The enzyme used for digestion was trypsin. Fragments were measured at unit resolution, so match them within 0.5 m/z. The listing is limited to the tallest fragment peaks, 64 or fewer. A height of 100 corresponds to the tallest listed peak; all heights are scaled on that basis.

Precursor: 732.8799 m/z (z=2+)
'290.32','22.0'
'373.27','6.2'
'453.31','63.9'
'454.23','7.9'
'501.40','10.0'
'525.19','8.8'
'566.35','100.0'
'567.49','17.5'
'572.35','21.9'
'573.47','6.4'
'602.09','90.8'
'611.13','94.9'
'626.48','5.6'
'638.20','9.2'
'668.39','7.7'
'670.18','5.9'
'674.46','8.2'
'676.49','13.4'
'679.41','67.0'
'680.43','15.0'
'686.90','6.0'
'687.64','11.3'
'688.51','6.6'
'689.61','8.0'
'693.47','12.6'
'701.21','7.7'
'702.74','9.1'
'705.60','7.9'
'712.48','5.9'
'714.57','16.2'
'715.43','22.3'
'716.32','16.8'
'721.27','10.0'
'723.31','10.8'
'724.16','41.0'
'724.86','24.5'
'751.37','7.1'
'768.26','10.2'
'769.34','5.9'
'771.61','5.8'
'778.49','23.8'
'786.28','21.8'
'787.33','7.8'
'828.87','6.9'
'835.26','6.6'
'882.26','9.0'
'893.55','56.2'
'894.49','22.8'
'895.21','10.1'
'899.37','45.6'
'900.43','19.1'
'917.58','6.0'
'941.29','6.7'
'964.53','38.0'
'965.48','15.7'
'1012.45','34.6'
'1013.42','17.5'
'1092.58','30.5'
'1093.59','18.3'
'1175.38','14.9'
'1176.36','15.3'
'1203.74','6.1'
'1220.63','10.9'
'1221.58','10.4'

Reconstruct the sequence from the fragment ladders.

The neutral mass of the precursor (m/z 732.8799, 2+) is 1463.745 Da.

For the y series, read from the C-terminus and start from water plus a proton (19.018):
y2 290.32: +271.30 = a gap that may be D + R (this step gives no order)
y3 453.31: +162.99 = Y
y4 566.35: +113.04 = L/I
y5 679.41: +113.06 = L/I
y6 778.49: +99.08 = V
y7 893.55: +115.06 = D
y8 964.53: +70.98 = A
y9 1092.58: +128.05 = K/Q
y10 1220.63: +128.05 = K/Q
MH+ - last y ion: 244.12 = a gap that may be D + E, or F + P, or L/I + M, or M(+15.99) + P (this step gives no order)

b ions in order from the N-terminus, measured from a proton (1.007):
b(n) 373.27: +372.26 = possibly W + W
b(n) 501.40: +128.13 = K/Q
b(n) 572.35: +70.95 = A
b(n) 786.28: +213.93 = a gap that may be D + V, or L/I + T (this step gives no order)
b(n) 899.37: +113.09 = L/I
b(n) 1012.45: +113.08 = L/I
Gap between the last b ion and the whole peptide (MH+, less water): 434.29 = a gap (residues unknown)

What the steps support is {244.12}(K/Q)(K/Q)ADVLLY{271.30}; they leave the rest open. Leu and Ile weigh the same, so both are written L.

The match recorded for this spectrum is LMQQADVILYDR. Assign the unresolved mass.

The gap of 244.12 is LM, calculated 244.125.
The gap of 271.30 is DR, calculated 271.128.
Its calculated mass is 1463.744 Da, and the precursor gives 1463.745.

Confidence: high, 99%
Fragment annotation: y2 = 290.32 | y3 = 453.31 | y4 = 566.35 | y5 = 679.41 | y6 = 778.49 | y7 = 893.55 | y8 = 964.53 | y9 = 1092.58 | y10 = 1220.63 | y10(2+) = 611.13 | y11(2+) = 676.49 | b3 = 373.27 | b4 = 501.40 | b5 = 572.35 | b7 = 786.28 | b8 = 899.37 | b9 = 1012.45 | y10-NH3 = 1203.74 | b6-NH3 = 670.18 | parent-H2O(2+) = 724.16 | y3 isotope = 454.23 | y4 isotope = 567.49 | b5 isotope = 573.47 | y5 isotope = 680.43 | b7 isotope = 787.33 | y7 isotope = 894.49 | b8 isotope = 900.43 | y8 isotope = 965.48 | b9 isotope = 1013.42 | y9 isotope = 1093.59 | y10 isotope = 1221.58